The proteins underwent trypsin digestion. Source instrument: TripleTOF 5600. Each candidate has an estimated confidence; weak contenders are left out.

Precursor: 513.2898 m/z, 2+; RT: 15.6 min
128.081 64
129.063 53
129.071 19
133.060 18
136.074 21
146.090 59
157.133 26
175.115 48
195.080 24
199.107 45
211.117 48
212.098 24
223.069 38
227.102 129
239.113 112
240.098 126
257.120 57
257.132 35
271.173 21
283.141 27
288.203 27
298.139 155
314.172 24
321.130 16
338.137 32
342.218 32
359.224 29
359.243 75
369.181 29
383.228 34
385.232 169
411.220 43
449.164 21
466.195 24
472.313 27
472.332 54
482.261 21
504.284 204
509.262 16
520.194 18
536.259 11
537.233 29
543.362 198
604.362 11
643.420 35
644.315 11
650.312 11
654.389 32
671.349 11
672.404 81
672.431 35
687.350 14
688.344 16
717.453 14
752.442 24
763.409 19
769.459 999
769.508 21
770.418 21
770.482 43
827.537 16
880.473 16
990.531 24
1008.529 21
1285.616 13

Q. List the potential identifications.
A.
1. QQPEAIALR (prob. 0.99)

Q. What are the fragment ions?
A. 288.203 [y2], 359.243 [y3], 543.362 [y5], 672.404 [y6], 769.459 [y7], 385.232 [y7^2], 271.173 [y2-NH3], 342.218 [y3-NH3], 654.389 [y6-H2O], 239.113 [b2-H2O], 240.098 [b2-NH3], 466.195 [b4-NH3], 537.233 [b5-NH3], 650.312 [b6-NH3], 504.284 [prec-H2O^2], 199.107 [internal-PE-CO], 227.102 [internal-PE], 298.139 [internal-PEA], 314.172 [internal-EAI], 482.261 [internal-PEAIA]

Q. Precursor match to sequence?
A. The calculated m/z equals 513.2905; accordingly, the error equals -1.5 ppm.